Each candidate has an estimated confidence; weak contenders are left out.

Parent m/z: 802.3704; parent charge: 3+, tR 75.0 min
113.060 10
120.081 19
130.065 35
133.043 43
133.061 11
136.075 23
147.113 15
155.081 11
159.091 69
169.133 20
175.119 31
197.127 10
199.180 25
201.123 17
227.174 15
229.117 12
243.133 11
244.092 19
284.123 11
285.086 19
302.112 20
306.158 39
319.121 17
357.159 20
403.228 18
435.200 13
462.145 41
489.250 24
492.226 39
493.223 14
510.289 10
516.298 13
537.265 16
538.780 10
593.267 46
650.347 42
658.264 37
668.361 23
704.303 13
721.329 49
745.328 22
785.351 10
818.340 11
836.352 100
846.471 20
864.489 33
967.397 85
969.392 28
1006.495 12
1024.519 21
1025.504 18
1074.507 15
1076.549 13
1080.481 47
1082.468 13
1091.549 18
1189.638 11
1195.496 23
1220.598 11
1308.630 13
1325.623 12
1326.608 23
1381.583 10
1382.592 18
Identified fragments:
* 175.119 = y1
* 306.158 = y2
* 435.200 = y3
* 492.226 = y4
* 593.267 = y5
* 721.329 = y6
* 836.352 = y7
* 967.397 = y8
* 1080.481 = y9
* 1195.496 = y10
* 1381.583 = y11
* 227.174 = b2
* 510.289 = b5
* 668.361 = b7
* 864.489 = b9
* 1024.519 = b10
* 1325.623 = b12
* 704.303 = y6-NH3
* 818.340 = y7-H2O
* 650.347 = b7-H2O
* 846.471 = b9-H2O
* 1006.495 = b10-H2O
* 199.180 = a2
* 155.081 = internal GP
* 169.133 = internal PV-CO
* 197.127 = internal PV
* 201.123 = internal DL-CO
* 229.117 = internal DL
* 244.092 = internal DQ
* 284.123 = internal GPE
* 302.112 = internal WD
* 357.159 = internal PVC[Carbamidomethyl]
* 462.145 = internal C[Carbamidomethyl]WD
* 658.264 = internal PVC[Carbamidomethyl]WD
* 133.043 = C(cam) immonium
* 159.091 = W immonium
Likeliest peptide: LLGPEGTPVC[Carbamidomethyl]WDLMDQTGEMR (prob. 99%)
Formula: C102H161N27O34S3; Backbone bonds with an ion: 15 of 20; Protein match: Glycine N-acyltransferase (GLYAT, Q6IB77); Residues: 209-229; Specificity: one end was not made by the enzyme

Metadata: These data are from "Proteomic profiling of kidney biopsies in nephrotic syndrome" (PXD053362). The material is from Homo sapiens. Experimental condition: material: laser-microdissected kidney biopsy tissue (FFPE); clinical group: idiopathic nephrotic syndrome. Proteolytic enzyme: trypsin. Instrument: Orbitrap Exploris 480 (fragmentation by HCD).